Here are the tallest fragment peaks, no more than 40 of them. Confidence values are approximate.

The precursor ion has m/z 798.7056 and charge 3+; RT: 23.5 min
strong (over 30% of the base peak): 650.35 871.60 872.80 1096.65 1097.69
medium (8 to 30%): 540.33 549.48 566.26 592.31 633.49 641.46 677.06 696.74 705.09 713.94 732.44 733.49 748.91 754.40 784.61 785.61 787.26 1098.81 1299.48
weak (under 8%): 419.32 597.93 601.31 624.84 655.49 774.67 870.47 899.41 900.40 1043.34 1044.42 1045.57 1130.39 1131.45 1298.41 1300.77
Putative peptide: (+229.16)-LIAGAESPQPASGSS(+79.97)PSEEDR - 90%
PTMs: a TMT 6/10/11-plex tag on the N-terminus and phosphorylation on S15
Chemical formula: C93[13C]4H158N26[15N]O41P
Mass error: -0.0 ppm
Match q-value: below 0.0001
Protein match: Protein kinase C epsilon type (PRKCE, Q02156)
Observed mass: 2393.095 Da
Fragment ions: 419.32 y3, 592.31 y11-H2O 2+, 655.49 b5, 705.09 b13 2+ or y13-H2O 2+, 713.94 y13 2+, 732.44 y6, 733.49 y6 M+1, 784.61 b6, 870.47 y16 2+, 871.60 b7, 899.41 y7, 1043.34 y9, 1096.65 b9, 1130.39 y10, 1298.41 y12

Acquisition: Origin (species): Homo sapiens. The study asks which protein expression and phosphorylation changes follow microtubule depolymerization by vincristine in G1-phase primary acute lymphoblastic leukemia cells. Elutriated G1 cells were treated with vehicle or vincristine for 12 h, with or without palbociclib pretreatment to block death induction, in biological triplicate and measured by TMT-multiplexed phosphoproteomics and total proteomics. The sample: strain: ALL-5 primary acute lymphoblastic leukemia cells; material: cells (G1 phase, elutriated); health: acute lymphoblastic leukemia; medium: Iscove's Modified Dulbecco's Medium with supplements; extract: phosphopeptide enriched (TiO2 and Fe-NTA). The proteins were cleaved with trypsin. For these measurements the instrument was Orbitrap Fusion Lumos. Fragment masses are of low resolution, good to about 0.5 m/z.